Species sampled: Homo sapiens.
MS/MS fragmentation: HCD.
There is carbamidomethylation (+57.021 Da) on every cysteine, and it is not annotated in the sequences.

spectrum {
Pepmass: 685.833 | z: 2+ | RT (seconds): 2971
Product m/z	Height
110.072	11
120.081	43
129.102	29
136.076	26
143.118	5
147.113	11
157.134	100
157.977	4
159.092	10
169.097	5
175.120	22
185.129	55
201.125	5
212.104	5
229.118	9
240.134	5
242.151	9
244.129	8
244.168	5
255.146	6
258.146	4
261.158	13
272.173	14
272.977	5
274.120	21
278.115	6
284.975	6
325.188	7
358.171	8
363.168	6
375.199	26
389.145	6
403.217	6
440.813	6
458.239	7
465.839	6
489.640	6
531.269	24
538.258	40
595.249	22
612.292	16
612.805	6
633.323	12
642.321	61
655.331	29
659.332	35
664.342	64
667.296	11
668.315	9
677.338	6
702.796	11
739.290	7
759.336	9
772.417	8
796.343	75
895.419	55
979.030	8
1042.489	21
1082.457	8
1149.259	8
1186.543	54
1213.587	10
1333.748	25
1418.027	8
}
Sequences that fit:
1) ALGSFVEEYNNK	very high, 99%
Backbone bonds with an ion: 10 of 11
Protein: DDB1- and CUL4-associated factor 7 (DCAF7, P61962)
Position in protein: 35-46
Interpreted peaks:
imm(F) 120.081
y1-H2O 129.102
imm(Y) 136.076
y1 147.113
a2 157.134
b2 185.129
VE-CO internal 201.125
VE internal 229.118
LGS-H2O internal 240.134
b3 242.151
y2-NH3 244.129
LGS internal 258.146
y2 261.158
YN internal 278.115
y3-NH3 358.171
y3 375.199
b5-H2O 458.239
y4 538.258
y5 667.296
y6 796.343
y7 895.419
y8 1042.489
y10 1186.543